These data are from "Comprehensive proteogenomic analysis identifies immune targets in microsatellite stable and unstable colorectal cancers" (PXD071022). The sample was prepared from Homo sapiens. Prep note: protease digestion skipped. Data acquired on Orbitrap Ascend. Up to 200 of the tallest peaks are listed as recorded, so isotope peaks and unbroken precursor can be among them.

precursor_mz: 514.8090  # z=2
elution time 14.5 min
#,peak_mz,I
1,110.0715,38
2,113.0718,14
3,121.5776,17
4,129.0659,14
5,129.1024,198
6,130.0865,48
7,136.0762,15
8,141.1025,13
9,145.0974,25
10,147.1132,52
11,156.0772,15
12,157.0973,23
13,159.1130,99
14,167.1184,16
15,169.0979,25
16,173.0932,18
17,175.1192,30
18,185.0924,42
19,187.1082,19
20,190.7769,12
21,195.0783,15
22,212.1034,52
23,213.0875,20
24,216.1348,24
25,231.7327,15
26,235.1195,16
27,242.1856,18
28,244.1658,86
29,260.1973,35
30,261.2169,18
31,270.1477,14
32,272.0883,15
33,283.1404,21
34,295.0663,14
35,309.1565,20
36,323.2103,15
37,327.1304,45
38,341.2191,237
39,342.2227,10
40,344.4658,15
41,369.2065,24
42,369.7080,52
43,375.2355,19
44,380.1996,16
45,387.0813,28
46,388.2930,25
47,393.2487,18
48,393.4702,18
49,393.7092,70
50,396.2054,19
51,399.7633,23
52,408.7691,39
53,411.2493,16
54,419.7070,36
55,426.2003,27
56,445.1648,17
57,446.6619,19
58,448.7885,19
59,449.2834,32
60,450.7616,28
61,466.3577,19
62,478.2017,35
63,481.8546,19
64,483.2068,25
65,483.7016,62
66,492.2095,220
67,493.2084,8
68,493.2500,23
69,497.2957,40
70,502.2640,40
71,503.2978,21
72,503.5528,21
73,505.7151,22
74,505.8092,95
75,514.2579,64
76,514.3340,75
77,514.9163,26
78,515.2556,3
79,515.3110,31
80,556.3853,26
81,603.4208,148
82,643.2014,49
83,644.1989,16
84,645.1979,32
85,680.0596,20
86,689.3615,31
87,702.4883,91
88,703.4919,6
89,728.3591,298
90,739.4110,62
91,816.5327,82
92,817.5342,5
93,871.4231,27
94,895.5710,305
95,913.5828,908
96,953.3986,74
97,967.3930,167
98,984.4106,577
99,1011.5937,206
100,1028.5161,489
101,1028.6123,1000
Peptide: DPNVSKKLK (prob. 99%)
PTMs: none
Theoretical neutral mass: 1027.6026 Da
Precursor mass error: +0.8 ppm
Order not shown by the fragments: S5-K6
Fragment ions: 129.1024 y1-18, 130.0865 y1-17, 147.1132 y1, 185.0924 a2, 195.0783 b2-18, 213.0875 b2, 242.1856 y2-18, 260.1973 y2, 327.1304 b3, 388.2930 y3, 399.7633 y7-18^2, 408.7691 y7^2, 426.2003 b4, 505.8092 parent-18^2, 603.4208 y5, 702.4883 y6, 703.4919 y6 13C, 816.5327 y7, 817.5342 y7 13C, 895.5710 y8-18, 913.5828 y8, 1028.6123 parent